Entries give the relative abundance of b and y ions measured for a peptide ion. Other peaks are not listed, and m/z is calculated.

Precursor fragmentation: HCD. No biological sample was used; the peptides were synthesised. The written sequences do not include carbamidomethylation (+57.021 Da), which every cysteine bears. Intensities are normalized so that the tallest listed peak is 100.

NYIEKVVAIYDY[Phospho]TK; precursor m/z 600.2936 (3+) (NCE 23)
147.113 / 5 <y(1)>, 248.160 / 2 <y(2)>, 278.114 / 24 <b(2)>, 385.144 / 26 <y(5)++>, 391.198 / 9 <b(3)>, 441.686 / 15 <y(6)++>,
459.258 / 13 <b(8)++>, 491.190 / 9 <y(3)>, 520.240 / 4 <b(4)>, 606.217 / 40 <y(4)>, 640.320 / 5 <y(10)++>, 704.842 / 13 <y(11)++>,
747.404 / 14 <b(6)>, 761.384 / 86 <y(12)++>, 769.280 / 100 <y(5)>, 842.915 / 9 <y(13)++>, 846.472 / 7 <b(7)>, 882.365 / 25 <y(6)>,
917.509 / 32 <b(8)>, 953.402 / 27 <y(7)>, 1030.593 / 10 <b(9)>, 1052.470 / 8 <y(8)>, 1151.538 / 3 <y(9)>

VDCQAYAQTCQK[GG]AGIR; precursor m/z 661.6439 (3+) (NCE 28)
175.119 / 45 <y(1)>, 215.103 / 68 <b(2)>, 345.224 / 69 <y(3)>, 375.133 / 37 <b(3)>, 416.262 / 76 <y(4)>, 524.272 / 47 <y(8)++>,
574.229 / 42 <b(5)>, 588.301 / 38 <y(9)++>, 623.820 / 68 <y(10)++>, 658.399 / 38 <y(5)>, 705.351 / 100 <y(11)++>, 740.870 / 90 <y(12)++>,
786.458 / 47 <y(6)>, 884.914 / 56 <y(14)++>, 942.428 / 52 <y(15)++>, 946.489 / 92 <y(7)>, 1047.536 / 93 <y(8)>, 1175.595 / 44 <y(9)>,
1246.632 / 46 <y(10)>

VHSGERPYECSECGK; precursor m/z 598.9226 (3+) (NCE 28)
147.113 / 2 <y(1)>, 204.134 / 3 <y(2)>, 237.135 / 26 <b(2)>, 324.167 / 3 <b(3)>, 364.165 / 5 <y(3)>, 643.269 / 2 <y(10)++>,
716.302 / 2 <b(12)++>, 736.301 / 11 <y(12)++>, 740.270 / 2 <y(6)>, 779.817 / 100 <y(13)++>, 848.346 / 4 <y(14)++>, 1129.429 / 1 <y(9)>

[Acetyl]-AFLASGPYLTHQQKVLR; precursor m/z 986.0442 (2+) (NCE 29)
175.119 / 22 <y(1)>, 261.123 / 83 <b(2)>, 288.203 / 12 <y(2)>, 374.207 / 100 <b(3)>, 387.271 / 14 <y(3)>, 445.245 / 60 <b(4)>,
515.366 / 8 <y(4)>, 532.277 / 12 <b(5)>, 561.841 / 8 <y(9)++>, 589.298 / 5 <b(6)>, 643.425 / 14 <y(5)>, 691.899 / 44 <y(11)++>,
720.410 / 56 <y(12)++>, 763.926 / 51 <y(13)++>, 771.484 / 15 <y(6)>, 799.444 / 36 <y(14)++>, 855.986 / 23 <y(15)++>, 908.542 / 35 <y(7)>,
929.520 / 19 <y(16)++>, 1009.590 / 49 <y(8)>, 1122.674 / 18 <y(9)>, 1200.605 / 5 <b(11)>, 1285.738 / 5 <y(10)>, 1328.663 / 5 <b(12)>,
1382.790 / 33 <y(11)>, 1439.812 / 32 <y(12)>, 1526.844 / 38 <y(13)>, 1597.881 / 21 <y(14)>

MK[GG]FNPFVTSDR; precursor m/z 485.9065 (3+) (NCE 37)
175.119 / 46 <y(1)>, 239.616 / 1 <y(4)++>, 290.146 / 4 <y(2)>, 318.152 / 2 <b(4)++>, 366.679 / 3 <b(5)++>, 374.186 / 10 <b(2)>,
377.178 / 17 <y(3)>, 478.226 / 89 <y(4)>, 521.254 / 9 <b(3)>, 577.294 / 100 <y(5)>, 635.297 / 59 <b(4)>, 724.362 / 14 <y(6)>,
732.350 / 9 <b(5)>, 821.415 / 5 <y(7)>, 879.418 / 4 <b(6)>

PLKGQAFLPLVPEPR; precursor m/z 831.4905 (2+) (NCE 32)
175.119 / 12 <y(1)>, 211.144 / 15 <b(2)>, 272.172 / 48 <y(2)>, 339.239 / 18 <b(3)>, 396.261 / 8 <b(4)>, 401.214 / 2 <y(3)>,
498.267 / 46 <y(4)>, 524.319 / 12 <b(5)>, 595.356 / 14 <b(6)>, 597.336 / 9 <y(5)>, 710.420 / 3 <y(6)>, 726.422 / 56 <y(13)++>,
742.425 / 15 <b(7)>, 782.964 / 7 <y(14)++>, 807.472 / 100 <y(7)>, 855.509 / 32 <b(8)>, 920.556 / 26 <y(8)>, 1065.646 / 4 <b(10)>,
1067.625 / 37 <y(9)>, 1138.662 / 32 <y(10)>, 1164.714 / 13 <b(11)>, 1266.720 / 12 <y(11)>, 1323.742 / 48 <y(12)>, 1390.809 / 5 <b(13)>,
1451.837 / 6 <y(13)>

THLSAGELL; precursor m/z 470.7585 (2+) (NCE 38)
132.102 / 71 <y(1)>, 239.114 / 100 <b(2)>, 245.186 / 22 <y(2)>, 352.198 / 68 <b(3)>, 439.230 / 19 <b(4)>, 510.267 / 11 <b(5)>,
567.289 / 32 <b(6)>, 696.331 / 44 <b(7)>, 809.415 / 3 <b(8)>

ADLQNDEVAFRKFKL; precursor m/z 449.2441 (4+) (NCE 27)
132.102 / 4 <y(1)>, 187.071 / 22 <b(2)>, 260.197 / 8 <y(2)>, 300.155 / 17 <b(3)>, 303.860 / 2 <y(7)+++>, 336.883 / 5 <y(8)+++>,
407.265 / 3 <y(3)>, 418.240 / 2 <y(10)+++>, 419.769 / 11 <y(6)++>, 428.214 / 11 <b(4)>, 455.287 / 100 <y(7)++>, 498.940 / 5 <y(12)+++>,
504.821 / 94 <y(8)++>, 535.360 / 1 <y(4)>, 536.635 / 8 <y(13)+++>, 542.257 / 5 <b(5)>, 569.343 / 40 <y(9)++>, 626.856 / 23 <y(10)++>,
657.284 / 7 <b(6)>, 683.878 / 33 <y(11)++>, 691.461 / 1 <y(5)>, 747.907 / 12 <y(12)++>, 786.326 / 2 <b(7)>, 838.530 / 3 <y(6)>,
909.567 / 4 <y(7)>

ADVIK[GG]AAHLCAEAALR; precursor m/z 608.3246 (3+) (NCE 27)
175.119 / 3 <y(1)>, 187.071 / 10 <b(2)>, 286.140 / 26 <b(3)>, 359.240 / 1 <y(3)>, 395.697 / 2 <y(7)++>, 399.224 / 4 <b(4)>,
430.277 / 4 <y(4)>, 452.239 / 3 <y(8)++>, 520.769 / 9 <y(9)++>, 556.287 / 10 <y(10)++>, 559.320 / 4 <y(5)>, 591.806 / 28 <y(11)++>,
630.357 / 8 <y(6)>, 641.362 / 4 <b(5)>, 712.399 / 4 <b(6)>, 712.875 / 100 <y(12)++>, 769.417 / 58 <y(13)++>, 790.388 / 12 <y(7)>,
818.951 / 16 <y(14)++>, 876.465 / 6 <y(15)++>, 903.472 / 9 <y(8)>, 920.495 / 2 <b(8)>, 1040.531 / 4 <y(9)>, 1111.568 / 2 <y(10)>,
1182.605 / 2 <y(11)>

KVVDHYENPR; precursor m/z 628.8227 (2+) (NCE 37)
175.119 / 8 <y(1)>, 228.171 / 9 <b(2)>, 272.172 / 19 <y(2)>, 386.215 / 19 <y(3)>, 408.193 / 29 <y(6)++>, 465.707 / 20 <y(7)++>,
515.241 / 42 <y(8)++>, 564.775 / 13 <y(9)++>, 678.321 / 66 <y(5)>, 815.379 / 100 <y(6)>, 930.406 / 71 <y(7)>, 1029.475 / 55 <y(8)>,
1128.543 / 18 <y(9)>

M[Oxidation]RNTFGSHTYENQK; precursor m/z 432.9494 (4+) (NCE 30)
147.113 / 16 <y(1)>, 209.597 / 4 <b(3)++>, 260.121 / 9 <b(4)++>, 275.171 / 6 <y(2)>, 304.144 / 5 <b(2)>, 355.165 / 12 <y(9)+++>,
389.214 / 17 <y(3)>, 391.688 / 3 <y(6)++>, 404.188 / 2 <y(10)+++>, 418.187 / 33 <b(3)>, 460.217 / 38 <y(7)++>, 474.211 / 1 <b(8)++>,
503.733 / 10 <y(8)++>, 518.257 / 17 <y(4)>, 519.234 / 65 <b(4)>, 527.918 / 2 <y(13)+++>, 528.228 / 5 <b(13)+++>, 532.244 / 100 <y(9)++>,
605.778 / 31 <y(10)++>, 681.320 / 26 <y(5)>, 782.368 / 38 <y(6)>

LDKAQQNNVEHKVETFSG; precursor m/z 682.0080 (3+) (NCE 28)
163.071 / 100 <y(2)>, 229.118 / 12 <b(2)>, 310.140 / 12 <y(3)>, 357.213 / 6 <b(3)>, 399.709 / 6 <b(7)++>, 428.250 / 19 <b(4)>,
452.730 / 12 <y(8)++>, 456.730 / 25 <b(8)++>, 506.265 / 12 <b(9)++>, 556.309 / 6 <b(5)>, 639.315 / 12 <b(11)++>, 684.367 / 19 <b(6)>,
703.363 / 25 <b(12)++>, 744.857 / 19 <y(13)++>, 752.897 / 6 <b(13)++>, 767.393 / 12 <y(7)>, 798.410 / 12 <b(7)>, 808.887 / 19 <y(14)++>,
817.418 / 31 <b(14)++>, 844.405 / 31 <y(15)++>, 867.942 / 38 <b(15)++>, 904.452 / 25 <y(8)>, 908.453 / 12 <y(16)++>, 912.453 / 25 <b(8)>,
941.476 / 50 <b(16)++>, 965.966 / 12 <y(17)++>, 1033.495 / 25 <y(9)>, 1140.564 / 12 <b(10)>

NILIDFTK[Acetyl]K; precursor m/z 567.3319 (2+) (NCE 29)
147.113 / 5 <y(1)>, 228.134 / 49 <b(2)>, 317.218 / 8 <y(2)>, 341.218 / 22 <b(3)>, 418.266 / 7 <y(3)>, 454.302 / 6 <b(4)>,
565.334 / 14 <y(4)>, 680.361 / 36 <y(5)>, 793.445 / 52 <y(6)>, 906.529 / 100 <y(7)>

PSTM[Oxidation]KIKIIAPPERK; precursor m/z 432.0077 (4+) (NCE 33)
147.113 / 5 <y(1)>, 152.111 / 2 <y(2)++>, 185.092 / 7 <b(2)>, 265.158 / 4 <y(4)++>, 286.140 / 2 <b(3)>, 303.214 / 5 <y(2)>,
313.685 / 37 <y(5)++>, 349.203 / 2 <y(6)++>, 367.223 / 1 <b(10)+++>, 401.728 / 5 <b(7)++>, 405.745 / 1 <y(7)++>, 432.257 / 15 <y(3)>,
433.175 / 2 <b(4)>, 458.270 / 10 <b(8)++>, 462.287 / 2 <y(8)++>, 514.313 / 1 <y(13)+++>, 514.812 / 4 <b(9)++>, 529.309 / 100 <y(4)>,
550.331 / 16 <b(10)++>, 561.270 / 4 <b(5)>, 626.362 / 37 <y(5)>, 674.354 / 3 <b(6)>, 697.399 / 9 <y(6)>, 802.449 / 1 <b(7)>,
810.483 / 4 <y(7)>, 923.567 / 1 <y(8)>